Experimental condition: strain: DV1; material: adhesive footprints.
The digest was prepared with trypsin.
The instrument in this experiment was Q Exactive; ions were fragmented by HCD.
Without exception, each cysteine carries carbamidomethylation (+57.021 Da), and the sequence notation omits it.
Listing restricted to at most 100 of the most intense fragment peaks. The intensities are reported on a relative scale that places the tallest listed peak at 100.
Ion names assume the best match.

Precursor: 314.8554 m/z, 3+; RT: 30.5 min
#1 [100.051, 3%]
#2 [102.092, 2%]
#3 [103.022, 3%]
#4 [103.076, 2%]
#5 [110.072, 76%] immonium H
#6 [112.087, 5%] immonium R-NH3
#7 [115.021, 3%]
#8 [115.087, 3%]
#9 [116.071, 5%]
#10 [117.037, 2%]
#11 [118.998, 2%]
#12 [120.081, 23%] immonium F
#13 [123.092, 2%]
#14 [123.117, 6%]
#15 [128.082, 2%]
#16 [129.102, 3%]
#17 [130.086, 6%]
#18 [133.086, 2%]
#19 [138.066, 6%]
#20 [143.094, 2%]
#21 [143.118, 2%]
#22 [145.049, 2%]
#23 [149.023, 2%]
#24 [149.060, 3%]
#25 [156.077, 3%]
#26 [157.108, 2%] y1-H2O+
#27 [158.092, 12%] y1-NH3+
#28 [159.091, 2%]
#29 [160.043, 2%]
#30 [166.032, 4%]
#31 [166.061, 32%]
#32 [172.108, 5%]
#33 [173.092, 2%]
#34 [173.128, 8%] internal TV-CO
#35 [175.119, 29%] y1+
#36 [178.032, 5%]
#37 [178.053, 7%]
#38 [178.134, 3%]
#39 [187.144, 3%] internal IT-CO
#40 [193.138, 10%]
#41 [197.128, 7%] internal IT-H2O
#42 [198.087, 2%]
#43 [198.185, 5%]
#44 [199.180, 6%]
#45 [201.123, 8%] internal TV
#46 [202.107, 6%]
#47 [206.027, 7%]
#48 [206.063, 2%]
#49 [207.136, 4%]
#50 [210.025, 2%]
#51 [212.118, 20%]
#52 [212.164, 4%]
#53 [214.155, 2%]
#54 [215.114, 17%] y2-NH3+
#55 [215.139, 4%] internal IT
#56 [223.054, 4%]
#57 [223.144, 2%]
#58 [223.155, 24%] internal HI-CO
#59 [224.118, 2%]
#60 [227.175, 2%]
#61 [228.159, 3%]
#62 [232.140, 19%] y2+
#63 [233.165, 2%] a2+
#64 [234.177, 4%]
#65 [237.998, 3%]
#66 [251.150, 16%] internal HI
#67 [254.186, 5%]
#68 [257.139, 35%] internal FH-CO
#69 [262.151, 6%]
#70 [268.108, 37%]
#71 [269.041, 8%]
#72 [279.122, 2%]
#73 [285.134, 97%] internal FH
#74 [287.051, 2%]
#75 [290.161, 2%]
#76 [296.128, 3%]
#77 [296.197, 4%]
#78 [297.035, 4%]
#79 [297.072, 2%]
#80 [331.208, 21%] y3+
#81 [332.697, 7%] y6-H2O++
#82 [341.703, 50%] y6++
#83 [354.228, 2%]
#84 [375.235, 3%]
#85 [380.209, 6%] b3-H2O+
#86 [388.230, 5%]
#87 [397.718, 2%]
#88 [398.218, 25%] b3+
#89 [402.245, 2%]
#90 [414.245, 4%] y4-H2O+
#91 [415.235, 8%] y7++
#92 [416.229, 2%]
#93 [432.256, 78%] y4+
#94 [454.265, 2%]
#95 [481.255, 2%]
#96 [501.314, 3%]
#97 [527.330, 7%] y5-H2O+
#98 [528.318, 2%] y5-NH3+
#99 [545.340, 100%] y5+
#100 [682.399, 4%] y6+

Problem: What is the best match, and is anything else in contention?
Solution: IFHITVGR
ID confidence: firm